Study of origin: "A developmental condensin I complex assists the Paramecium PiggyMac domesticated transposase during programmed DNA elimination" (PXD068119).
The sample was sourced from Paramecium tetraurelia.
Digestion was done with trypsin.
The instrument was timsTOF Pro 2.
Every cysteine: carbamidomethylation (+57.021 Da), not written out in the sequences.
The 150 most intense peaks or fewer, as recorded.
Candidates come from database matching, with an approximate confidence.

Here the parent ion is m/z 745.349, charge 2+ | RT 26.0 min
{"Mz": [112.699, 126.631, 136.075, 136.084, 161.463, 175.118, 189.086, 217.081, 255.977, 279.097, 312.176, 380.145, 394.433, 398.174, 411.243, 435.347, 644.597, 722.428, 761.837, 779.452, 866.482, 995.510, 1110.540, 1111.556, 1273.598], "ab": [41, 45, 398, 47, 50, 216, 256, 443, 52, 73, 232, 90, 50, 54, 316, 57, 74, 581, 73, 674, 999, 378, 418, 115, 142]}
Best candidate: SEYDESGPTIVHR [very strong]
Modifications: none
Molecular formula: C63H96N18O24
Monoisotopic mass: 1488.6845 Da
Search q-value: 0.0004
Neutral mass: 1488.683 Da
Marked peaks: 136.08 = immonium Y, 175.12 = y1, 189.09 = a2, 217.08 = b2, 279.10 = int(YD), 312.18 = y2, 380.15 = b3, 411.24 = y3, 722.43 = y6, 779.45 = y7, 866.48 = y8, 995.51 = y9, 1110.54 = y10, 1273.60 = y11